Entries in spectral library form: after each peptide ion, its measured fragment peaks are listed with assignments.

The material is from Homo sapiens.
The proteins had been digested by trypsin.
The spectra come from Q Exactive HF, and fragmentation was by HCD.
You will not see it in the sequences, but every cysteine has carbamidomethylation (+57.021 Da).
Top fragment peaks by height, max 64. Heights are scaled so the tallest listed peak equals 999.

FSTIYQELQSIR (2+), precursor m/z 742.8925
  120.081;681 = imm F
  129.102;246
  130.086;63
  136.076;573 = imm Y
  147.113;132
  149.045;116
  156.077;75
  157.134;93
  159.092;88
  163.112;189
  166.086;65
  167.055;62
  169.134;164
  173.128;128 = int. SI-CO
  175.119;326 = y1
  183.113;78 = int. SI-H2O
  183.149;110
  185.128;69
  185.165;65
  186.087;79
  187.144;234 = int. TI-CO
  197.128;132 = int. TI-H2O
  199.180;67
  200.140;61
  201.124;105 = int. SI
  207.113;110 = a2
  211.145;86
  215.139;114 = int. TI
  217.097;125 = b2-H2O
  235.107;133 = b2
  242.150;97 = int. LQ
  249.160;115 = int. IY-CO
  259.093;57
  271.177;101 = y2-NH3
  277.155;61 = int. IY
  281.052;93
  288.203;80 = y2
  292.129;83 = int. YQ
  299.062;207
  299.172;93
  300.135;194
  313.187;85
  318.145;597 = b3-H2O
  336.156;91 = b3
  359.028;139
  375.235;120 = y3
  408.126;101
  415.037;59
  421.246;61
  486.304;75
  503.294;119 = y4
  616.377;182 = y5
  745.419;295 = y6
  774.447;82
  856.452;74 = y7-NH3
  873.478;506 = y7
  946.405;68
  995.528;70
  1019.516;59 = y8-NH3
  1036.542;999 = y8
  1059.493;65
  1149.626;201 = y9
  1250.675;90 = y10
  1337.708;73 = y11
Conf.: 0.99

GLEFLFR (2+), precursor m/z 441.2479
  120.081;221 = imm F
  127.075;25
  129.102;157
  130.086;75
  133.086;72
  135.080;58
  136.076;65
  139.075;22
  140.143;29
  143.118;999 = a2
  144.287;20
  145.050;28
  147.113;90
  149.096;21
  153.066;52
  156.077;28
  158.093;59 = y1-NH3
  159.092;48
  161.096;31
  163.112;138
  169.097;31
  171.113;200 = b2
  173.128;184
  175.119;282 = y1
  179.022;20
  181.276;20
  197.129;44
  201.124;68
  223.076;20
  226.118;22
  228.205;34
  229.118;41
  231.101;26
  231.113;52
  233.166;35 = int. FL-CO
  241.075;46
  249.097;20
  249.123;42 = int. EF-CO
  257.106;604
  257.122;32
  258.564;22
  259.138;49
  261.159;44 = int. FL
  267.091;48
  269.107;81
  275.116;595
  277.118;47 = int. EF
  288.111;22
  300.154;26 = b3
  305.161;84 = y2-NH3
  322.188;167 = y2
  372.192;33
  409.217;33
  423.141;43
  435.271;115 = y3
  494.287;20
  497.355;20
  574.635;26
  582.339;255 = y4
  583.290;25
  680.339;67
  693.372;82 = y5-H2O
  711.382;487 = y5
  724.456;26
Conf.: 0.98

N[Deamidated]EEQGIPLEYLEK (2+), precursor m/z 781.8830
  120.081;408
  128.107;99
  129.066;79
  129.102;263 = y1-H2O
  130.086;145 = y1-NH3
  136.076;258 = imm Y
  143.118;98 = int. GI-CO
  147.113;240 = y1
  159.092;58
  163.112;71
  169.098;58
  171.113;66 = int. GI
  173.129;74
  175.119;224
  181.061;59
  183.149;103 = int. IP-CO
  185.165;73
  186.087;61 = int. QG
  197.092;77
  197.129;54
  199.072;53
  199.108;74
  200.140;58
  201.124;111
  211.144;75 = int. IP
  212.103;59
  217.082;299 = a2
  226.119;86
  227.103;53
  231.098;65
  240.098;147 = int. EQ-H2O
  241.082;85
  244.094;54
  245.077;372 = b2
  258.108;98 = int. EQ
  258.145;56 = y2-H2O
  276.135;84
  276.156;72 = y2
  283.141;54
  297.120;62 = int. EQG-H2O
  299.172;60 = int. QGI
  310.177;75
  315.131;54 = int. EQG
  340.187;194 = int. PLE
  374.119;144 = b3
  382.210;56
  389.240;74 = y3
  429.161;61
  475.257;63
  503.251;214 = int. PLEY
  541.189;54 = b5-H2O
  552.303;204 = y4
  559.200;185 = b5
  579.930;113
  580.262;157
  588.338;53
  616.334;112 = int. PLEYL
  681.347;82 = y5
  745.379;105 = int. PLEYLE
  794.423;57 = y6
  891.482;999 = y7
  1004.569;81 = y8
  1061.590;191 = y9
  1172.619;63 = y10-NH3
Conf.: 0.99